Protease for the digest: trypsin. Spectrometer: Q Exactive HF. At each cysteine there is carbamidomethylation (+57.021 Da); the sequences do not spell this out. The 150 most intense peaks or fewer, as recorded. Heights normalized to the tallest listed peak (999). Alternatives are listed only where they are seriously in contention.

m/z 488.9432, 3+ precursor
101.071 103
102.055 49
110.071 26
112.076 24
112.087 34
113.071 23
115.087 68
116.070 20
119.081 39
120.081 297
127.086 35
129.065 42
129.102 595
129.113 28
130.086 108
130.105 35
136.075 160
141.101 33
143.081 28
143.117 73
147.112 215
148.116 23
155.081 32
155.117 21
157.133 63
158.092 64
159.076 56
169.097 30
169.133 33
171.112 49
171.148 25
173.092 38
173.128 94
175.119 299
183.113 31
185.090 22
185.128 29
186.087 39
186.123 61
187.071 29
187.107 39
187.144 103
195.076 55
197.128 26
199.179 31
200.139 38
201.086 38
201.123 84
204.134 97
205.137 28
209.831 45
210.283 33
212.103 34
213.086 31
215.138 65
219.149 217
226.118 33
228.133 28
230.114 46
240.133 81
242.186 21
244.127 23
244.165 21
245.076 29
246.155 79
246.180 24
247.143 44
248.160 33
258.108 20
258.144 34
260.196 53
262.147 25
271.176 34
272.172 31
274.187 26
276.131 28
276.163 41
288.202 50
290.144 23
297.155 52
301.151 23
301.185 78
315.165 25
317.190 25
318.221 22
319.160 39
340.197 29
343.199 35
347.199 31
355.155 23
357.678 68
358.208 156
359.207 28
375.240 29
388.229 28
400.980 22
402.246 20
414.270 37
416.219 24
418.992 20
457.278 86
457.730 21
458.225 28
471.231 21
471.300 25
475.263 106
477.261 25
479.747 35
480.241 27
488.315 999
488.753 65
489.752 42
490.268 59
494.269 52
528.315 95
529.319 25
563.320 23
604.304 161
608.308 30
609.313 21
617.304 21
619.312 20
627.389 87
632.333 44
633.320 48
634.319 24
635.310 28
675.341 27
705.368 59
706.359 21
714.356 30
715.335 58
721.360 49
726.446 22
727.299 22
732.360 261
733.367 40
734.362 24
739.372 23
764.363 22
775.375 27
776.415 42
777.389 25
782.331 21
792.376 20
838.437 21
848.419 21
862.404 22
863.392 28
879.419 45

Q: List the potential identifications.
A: EKPAQGQVVAVGPGK (0.99)

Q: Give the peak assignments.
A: 101.071 -> immonium Q | 102.055 -> a_1 | 129.102 -> y_1-18 | 130.086 -> y_1-17 | 130.105 -> y_1-18 M+1 | 147.112 -> y_1 | 148.116 -> y_1 M+1 | 169.097 -> b_3-18(2+) | 186.123 -> y_2-18 | 187.107 -> y_2-17 | 204.134 -> y_2 | 205.137 -> y_2 M+1 | 240.133 -> b_2-18 | 258.144 -> b_2 | 297.155 -> b_6-18(2+) | 301.185 -> y_3 | 340.197 -> y_4-18 | 358.208 -> y_4 | 457.278 -> y_5 | 528.315 -> y_6 | 529.319 -> y_6 M+1 | 627.389 -> y_7 | 721.360 -> b_7-18 | 726.446 -> y_8 | 739.372 -> b_7 | 838.437 -> b_8

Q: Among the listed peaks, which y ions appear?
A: y1, y2, y3, y4, y5, y6, y7 and y8.

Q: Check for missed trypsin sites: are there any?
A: None were missed.

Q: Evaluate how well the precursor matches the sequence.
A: The theoretical value, m/z 488.9438, yields a relative error of -1.3 ppm.